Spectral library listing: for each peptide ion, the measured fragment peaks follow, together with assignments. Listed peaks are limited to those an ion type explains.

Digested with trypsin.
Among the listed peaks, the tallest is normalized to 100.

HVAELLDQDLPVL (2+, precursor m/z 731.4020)
[110.071,14.40] "immonium H"
[209.138,6.26] "a2"
[231.170,8.87] "y2"
[237.132,9.68] "b2"
[310.213,4.24] "y3-H2O"
[328.219,62.30] "y3"
[437.216,12.01] "b4"
[550.299,23.91] "b5"
[616.330,20.39] "b11++"
[663.383,36.47] "b6"
[778.411,27.22] "b7"
[906.466,12.12] "b8"
[1021.496,100.00] "b9"
[1116.559,9.58] "b10-H2O"
[1134.577,63.38] "b10"
Chance of being right: 0.99